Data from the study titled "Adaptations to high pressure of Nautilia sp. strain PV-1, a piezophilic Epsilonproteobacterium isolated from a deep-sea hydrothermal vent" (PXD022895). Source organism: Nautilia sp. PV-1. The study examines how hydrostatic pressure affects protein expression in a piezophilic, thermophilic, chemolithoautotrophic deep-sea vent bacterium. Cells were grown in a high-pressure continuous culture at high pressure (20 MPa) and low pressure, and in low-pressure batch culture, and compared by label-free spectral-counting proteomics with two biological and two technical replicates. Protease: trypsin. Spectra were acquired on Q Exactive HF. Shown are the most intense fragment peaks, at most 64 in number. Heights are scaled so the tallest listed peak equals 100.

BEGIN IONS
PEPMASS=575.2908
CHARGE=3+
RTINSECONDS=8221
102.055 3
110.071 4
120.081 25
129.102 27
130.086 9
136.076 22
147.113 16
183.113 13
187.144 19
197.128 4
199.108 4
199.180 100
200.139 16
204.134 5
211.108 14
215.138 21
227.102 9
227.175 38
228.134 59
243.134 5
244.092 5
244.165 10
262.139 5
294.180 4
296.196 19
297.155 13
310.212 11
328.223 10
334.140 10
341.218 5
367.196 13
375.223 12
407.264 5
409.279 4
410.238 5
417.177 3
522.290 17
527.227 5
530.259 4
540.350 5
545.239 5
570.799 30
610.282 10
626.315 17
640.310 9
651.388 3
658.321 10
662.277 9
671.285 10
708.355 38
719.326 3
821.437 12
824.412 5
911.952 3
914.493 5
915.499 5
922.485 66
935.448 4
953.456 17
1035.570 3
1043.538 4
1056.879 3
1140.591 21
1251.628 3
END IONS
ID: M[Oxidation]TPAQILETLNEYGK, 99%
Modified residues: oxidation on M1 | Elemental formula: C75H122N18O26S | Monoisotopic mass: 1722.8498 Da | Share of listed intensity explained: 19% | Bond coverage: 9 of 14 | From protein: Argininosuccinate synthase (argG, B9LA09) | Location: 236-250 | Neutral mass: 1722.851 Da | Order taken from the database: M1-A4, T9-L10, N11-E12
Fragment ions:
y(1): 147.113
y(2): 204.134
y(3): 367.196
y(5): 610.282
y(7): 824.412
y(8): 953.456
b(4): 417.177
b(5): 545.239
b(6): 658.321
y(1)-H2O: 129.102
y(1)-NH3: 130.086
y(8)-H2O: 935.448
b(5)-H2O: 527.227
b(6)-H2O: 640.310
imm(E): 102.055
imm(Y): 136.076